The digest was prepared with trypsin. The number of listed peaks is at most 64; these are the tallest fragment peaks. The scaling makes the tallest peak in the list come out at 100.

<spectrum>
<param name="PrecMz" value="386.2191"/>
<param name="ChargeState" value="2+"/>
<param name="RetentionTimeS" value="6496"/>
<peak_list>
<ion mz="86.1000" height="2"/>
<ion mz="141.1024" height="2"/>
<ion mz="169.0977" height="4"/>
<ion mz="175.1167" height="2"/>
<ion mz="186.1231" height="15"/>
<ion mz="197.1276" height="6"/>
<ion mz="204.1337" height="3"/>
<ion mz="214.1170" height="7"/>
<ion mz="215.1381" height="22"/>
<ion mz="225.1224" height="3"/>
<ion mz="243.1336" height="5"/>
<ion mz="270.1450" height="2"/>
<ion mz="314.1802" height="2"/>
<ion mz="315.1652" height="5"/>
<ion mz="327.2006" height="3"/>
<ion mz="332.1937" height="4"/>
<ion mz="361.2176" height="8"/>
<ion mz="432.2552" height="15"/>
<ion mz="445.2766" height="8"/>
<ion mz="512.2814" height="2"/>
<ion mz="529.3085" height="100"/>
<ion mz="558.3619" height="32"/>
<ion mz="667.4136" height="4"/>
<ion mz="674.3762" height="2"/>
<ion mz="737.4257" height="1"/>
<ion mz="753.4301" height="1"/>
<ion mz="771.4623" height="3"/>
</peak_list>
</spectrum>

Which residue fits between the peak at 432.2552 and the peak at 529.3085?
Here the gap is 97.0533, a match for proline (P) with its residue mass of 97.0528.

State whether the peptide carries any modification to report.
No, there is none to report.

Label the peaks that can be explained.
y_1 175.1167, y_3 361.2176, y_4 432.2552, y_5 529.3085, b_2 243.1336, y_5-NH3 512.2814, b_2-H2O 225.1224, a_2 215.1381, int. PA-CO 141.1024, int. PA 169.0977

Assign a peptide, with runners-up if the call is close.
EIPASVR
Estimated confidence: 0.98
Could also be: none close